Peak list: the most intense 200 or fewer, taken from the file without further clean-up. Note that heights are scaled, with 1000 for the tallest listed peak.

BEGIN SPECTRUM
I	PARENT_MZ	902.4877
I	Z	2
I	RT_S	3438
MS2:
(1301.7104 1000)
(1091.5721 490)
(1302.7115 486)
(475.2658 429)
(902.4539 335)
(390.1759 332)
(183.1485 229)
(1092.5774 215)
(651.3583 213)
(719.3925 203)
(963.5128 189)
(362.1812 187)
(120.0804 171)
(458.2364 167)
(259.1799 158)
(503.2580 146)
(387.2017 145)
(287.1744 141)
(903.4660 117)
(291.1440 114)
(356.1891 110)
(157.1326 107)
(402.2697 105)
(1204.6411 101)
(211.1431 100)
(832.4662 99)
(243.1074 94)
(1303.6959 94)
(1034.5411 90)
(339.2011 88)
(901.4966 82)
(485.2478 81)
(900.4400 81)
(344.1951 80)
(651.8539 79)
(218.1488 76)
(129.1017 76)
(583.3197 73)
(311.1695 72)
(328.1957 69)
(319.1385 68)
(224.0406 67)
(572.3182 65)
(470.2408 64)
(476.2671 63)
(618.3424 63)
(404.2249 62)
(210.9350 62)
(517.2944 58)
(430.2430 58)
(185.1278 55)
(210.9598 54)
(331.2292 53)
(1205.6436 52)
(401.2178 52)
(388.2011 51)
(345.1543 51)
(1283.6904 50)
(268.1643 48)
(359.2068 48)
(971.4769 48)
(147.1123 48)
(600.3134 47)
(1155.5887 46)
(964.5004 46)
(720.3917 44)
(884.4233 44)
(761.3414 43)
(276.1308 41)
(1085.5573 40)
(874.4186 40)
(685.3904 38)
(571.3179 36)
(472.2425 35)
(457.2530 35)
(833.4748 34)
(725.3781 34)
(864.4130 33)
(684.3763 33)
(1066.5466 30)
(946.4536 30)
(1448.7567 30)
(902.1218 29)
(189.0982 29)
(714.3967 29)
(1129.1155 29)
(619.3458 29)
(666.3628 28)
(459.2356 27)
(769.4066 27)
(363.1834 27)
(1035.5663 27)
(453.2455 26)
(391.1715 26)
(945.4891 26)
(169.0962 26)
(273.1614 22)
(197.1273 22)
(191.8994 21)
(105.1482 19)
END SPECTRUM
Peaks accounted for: y1 +K 147.1123, y2 +A 218.1488, y3 +L 331.2292, y4 +A 402.2697, y5 +D 517.2944, y6 +T 618.3424, y7 +T 719.3925, y8 +L 832.4662, y9 +M 963.5128, y10 +A 1034.5411, y11 +G 1091.5721, y12 +I 1204.6411, y13 +P 1301.7104, y13²⁺ 651.3583, y14 +F 1448.7567, b2 +AL 185.1278, b5 +GGG 356.1891, b6 +F 503.2580, b7 +P 600.3134, y1-H2O 129.1017, y9-H2O 945.4891, y13-H2O 1283.6904, b6-H2O 485.2478, a2 157.1326, a5 328.1957, a6 475.2658, a7 572.3182, int PI-CO 183.1485, int PI 211.1431, int PIG 268.1643, int GGGF 319.1385, int PIGA 339.2011, int PIGAM 470.2408, int PIGAML 583.3197, F immonium 120.0804, a6+i 476.2671, y6+i 619.3458, y13²⁺+i 651.8539, y7+i 720.3917, y8+i 833.4748, y11+i 1092.5774, y12+i 1205.6436, y13+i 1302.7115
Likeliest peptide: ALGGGFPIGAMLTTDALAK, 99%
Error: +0.4 ppm | Explained intensity: 61% | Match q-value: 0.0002 | Neutral mass: 1802.961 Da | Order taken from the database: A1-L2

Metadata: The peptides come from proteins digested with trypsin. Data were collected on Q Exactive HF.